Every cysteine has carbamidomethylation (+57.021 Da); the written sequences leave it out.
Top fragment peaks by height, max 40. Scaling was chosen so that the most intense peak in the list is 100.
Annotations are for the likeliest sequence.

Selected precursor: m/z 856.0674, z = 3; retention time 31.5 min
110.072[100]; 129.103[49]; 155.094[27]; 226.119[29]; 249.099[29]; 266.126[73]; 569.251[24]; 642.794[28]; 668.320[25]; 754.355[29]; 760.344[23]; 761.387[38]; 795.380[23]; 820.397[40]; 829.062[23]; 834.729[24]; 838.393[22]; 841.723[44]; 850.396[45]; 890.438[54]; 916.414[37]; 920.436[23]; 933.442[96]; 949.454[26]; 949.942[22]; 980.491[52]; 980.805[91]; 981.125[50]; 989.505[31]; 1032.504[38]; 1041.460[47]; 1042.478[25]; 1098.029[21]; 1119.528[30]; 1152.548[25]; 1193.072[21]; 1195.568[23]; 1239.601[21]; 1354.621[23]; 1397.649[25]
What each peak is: imm. H (110.072); b2-NH3 (249.099); b2 (266.126); b5 (569.251); b12++ (642.794); b6 (668.320); y13-H2O++ (754.355); y6 (761.387); precursor-CH4SO+++ (834.729); precursor-NH3+++ (850.396); y8-NH3 (916.414); y8 (933.442); y17++ (949.942); y9 (1032.504); b10 (1041.460); y10 (1195.568); y12 (1397.649)
Peptide call: HQGVM(ox)VGMGQKDSYVGDEAQSK(carb)R, unlikely
Precursor neutral mass: 2565.180 Da

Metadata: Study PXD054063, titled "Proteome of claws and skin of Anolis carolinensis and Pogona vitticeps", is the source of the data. Species in the dataset: Anolis carolinensis and Pogona vitticeps. Cleaved with trypsin. Tandem mass spectra were obtained on Orbitrap Exploris 480 by means of HCD fragmentation.